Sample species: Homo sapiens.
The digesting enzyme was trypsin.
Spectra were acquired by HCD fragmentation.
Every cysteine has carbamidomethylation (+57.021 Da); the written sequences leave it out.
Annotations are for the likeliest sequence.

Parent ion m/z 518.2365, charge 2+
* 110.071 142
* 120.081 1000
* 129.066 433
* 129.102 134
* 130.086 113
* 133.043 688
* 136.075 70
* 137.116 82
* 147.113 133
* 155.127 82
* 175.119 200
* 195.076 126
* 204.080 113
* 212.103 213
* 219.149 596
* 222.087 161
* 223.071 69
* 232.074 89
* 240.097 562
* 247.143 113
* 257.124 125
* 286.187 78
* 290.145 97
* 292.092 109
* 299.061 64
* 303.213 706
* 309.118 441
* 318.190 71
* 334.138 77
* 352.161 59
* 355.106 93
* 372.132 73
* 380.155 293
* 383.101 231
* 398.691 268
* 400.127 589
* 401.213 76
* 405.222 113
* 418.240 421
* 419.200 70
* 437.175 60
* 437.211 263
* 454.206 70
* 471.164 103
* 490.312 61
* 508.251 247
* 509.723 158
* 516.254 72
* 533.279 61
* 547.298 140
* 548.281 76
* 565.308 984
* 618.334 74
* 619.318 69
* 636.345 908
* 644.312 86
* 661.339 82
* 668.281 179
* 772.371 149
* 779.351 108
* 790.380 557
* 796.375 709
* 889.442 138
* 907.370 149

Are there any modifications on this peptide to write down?
Yes: cyclisation to pyroglutamate on the N-terminus.

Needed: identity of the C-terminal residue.
Residue: lysine (K).

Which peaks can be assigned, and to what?
- 147.113: y1
- 303.213: y2
- 418.240: y3
- 565.308: y4
- 636.345: y5
- 796.375: y6
- 398.691: y6^2
- 240.097: b2
- 400.127: b3
- 471.164: b4
- 129.102: y1-H2O
- 130.086: y1-NH3
- 286.187: y2-NH3
- 401.213: y3-NH3
- 547.298: y4-H2O
- 548.281: y4-NH3
- 618.334: y5-H2O
- 619.318: y5-NH3
- 779.351: y6-NH3
- 454.206: y7-NH3^2
- 222.087: b2-H2O
- 223.071: b2-NH3
- 383.101: b3-NH3
- 212.103: a2
- 372.132: a3
- 509.723: parent-NH3^2
- 204.080: int. CA-CO
- 232.074: int. CA
- 334.138: int. AFD
- 419.200: int. FDR
- 120.081: imm(F)
- 133.043: imm(C(cam))

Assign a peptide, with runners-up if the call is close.
[-17.0265]-QQCAFDRK
Certainty: 0.99

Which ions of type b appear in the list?
b2, b3 and b4.

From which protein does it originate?
Protein FAM76A (FAM76A, Q8TAV0), residues 106 to 113; the same sequence is also encoded elsewhere (other genes: 1).

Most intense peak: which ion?
Ion imm(F) is the peak at m/z 120.081: the immonium ion of phenylalanine.